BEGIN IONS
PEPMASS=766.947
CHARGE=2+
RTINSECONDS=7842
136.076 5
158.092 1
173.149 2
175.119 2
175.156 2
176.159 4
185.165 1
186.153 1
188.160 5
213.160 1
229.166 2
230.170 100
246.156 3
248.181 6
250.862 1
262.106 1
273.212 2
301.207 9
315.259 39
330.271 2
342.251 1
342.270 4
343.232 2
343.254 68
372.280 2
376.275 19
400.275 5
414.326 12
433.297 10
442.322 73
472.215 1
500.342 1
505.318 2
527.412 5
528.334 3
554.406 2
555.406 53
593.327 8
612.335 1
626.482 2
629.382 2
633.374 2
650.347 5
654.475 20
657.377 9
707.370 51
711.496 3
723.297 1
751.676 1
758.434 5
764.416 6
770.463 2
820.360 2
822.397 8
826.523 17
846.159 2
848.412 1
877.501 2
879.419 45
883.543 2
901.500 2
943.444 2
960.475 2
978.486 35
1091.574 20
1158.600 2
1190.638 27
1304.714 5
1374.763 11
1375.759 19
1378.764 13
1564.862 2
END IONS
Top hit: (+229.16)-IVIVGDGGC(+57.02)GK(+229.16)
Est. probability: 99%
Other possibilities: none found
Calculated mass: 1531.8798 Da | Intensity explained: 80% | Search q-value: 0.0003 | Observed mass: 1531.879 Da
Peaks accounted for: 376.275 is y1 | 433.297 is y2 | 593.327 is y3 | 650.347 is y4 | 707.370 is y5 | 822.397 is y6 | 879.419 is y7 | 978.486 is y8 | 1091.574 is y9 | 1190.638 is y10 | 343.254 is b1 | 442.322 is b2 | 555.406 is b3 | 654.475 is b4 | 711.496 is b5 | 826.523 is b6 | 883.543 is b7 | 960.475 is y8-H2O | 315.259 is a1 | 414.326 is a2 | 527.412 is a3 | 626.482 is a4 | 758.434 is p-NH3^2 | 185.165 is internal VI-CO | 213.160 is internal VI | 230.170 is tag ion
Likely interfering peptide: (+229.16)-AVQEIMQEK(+229.16), charge 2, m/z 767.44; its peaks: 400.275 is b2 | 505.318 is y2 | 528.334 is b3 | 633.374 is y3 | 657.377 is b4 | 764.416 is y4 | 770.463 is b5 | 877.501 is y5 | 901.500 is b6 | 1158.600 is b8

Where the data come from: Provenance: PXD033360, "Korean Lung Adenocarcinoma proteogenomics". The biological source of the sample is Homo sapiens. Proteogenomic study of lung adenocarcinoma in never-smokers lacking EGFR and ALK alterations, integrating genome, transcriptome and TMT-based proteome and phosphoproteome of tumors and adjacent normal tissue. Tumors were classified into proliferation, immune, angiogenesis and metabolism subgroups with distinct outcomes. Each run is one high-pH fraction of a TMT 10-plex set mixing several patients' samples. Recorded for this sample: material: lung tissue; clinical group: never-smoker lung adenocarcinoma without EGFR or ALK alteration; extract: tryptic peptides, high-pH reversed-phase fraction, global proteome; fraction: 10. Proteins were proteolysed with trypsin. Fragmentation by HCD; spectra measured on Q Exactive.